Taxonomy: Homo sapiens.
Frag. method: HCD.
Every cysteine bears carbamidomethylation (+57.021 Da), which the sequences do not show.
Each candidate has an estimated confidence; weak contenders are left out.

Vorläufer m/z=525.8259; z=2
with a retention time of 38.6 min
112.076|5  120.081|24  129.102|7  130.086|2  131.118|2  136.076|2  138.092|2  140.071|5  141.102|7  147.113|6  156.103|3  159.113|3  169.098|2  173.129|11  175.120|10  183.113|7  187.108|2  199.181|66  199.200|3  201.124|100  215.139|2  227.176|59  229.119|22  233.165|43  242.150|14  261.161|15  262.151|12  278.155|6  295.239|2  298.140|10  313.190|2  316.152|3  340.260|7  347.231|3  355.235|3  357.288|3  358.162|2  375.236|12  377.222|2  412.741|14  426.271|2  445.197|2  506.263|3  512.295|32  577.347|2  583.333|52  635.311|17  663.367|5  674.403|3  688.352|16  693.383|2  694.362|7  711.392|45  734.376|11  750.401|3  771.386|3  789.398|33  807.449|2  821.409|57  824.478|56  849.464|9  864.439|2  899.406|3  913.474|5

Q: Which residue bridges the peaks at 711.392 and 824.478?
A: The observed gap, 113.086, agrees with the residue mass of leucine or isoleucine (L/I), 113.084.

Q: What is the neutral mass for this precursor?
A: Mass (neutral) 1049.637 Da, computed as (m/z − 1.00728) × 2.

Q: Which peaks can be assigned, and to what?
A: y1 +R (175.120); y2 +S (262.151); y3 +L (375.236); y4 +H (512.295); y5 +A (583.333); y6 +Q (711.392); y7 +L (824.478); y7^2+ (412.741); b2 +LL (227.176); b3 +L (340.260); y6-18 (693.383); y6-17 (694.362); y7-17 (807.449); a2 (199.181); internal LS-28 (173.129); internal LS-18 (183.113); internal LS (201.124); internal LQ (242.150); internal LQA (313.190); internal LLQ (355.235); internal LLQA (426.271)

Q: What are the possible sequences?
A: LLLQAHLSR (confident, 99%)
Likely also present: DLSVEEVMK [z=2] - y1 (147.113); b2 (229.119); y2 (278.155); b3 (316.152); y3 (377.222); y4 (506.263); y5 (635.311); y6 (734.376); y7 (821.409)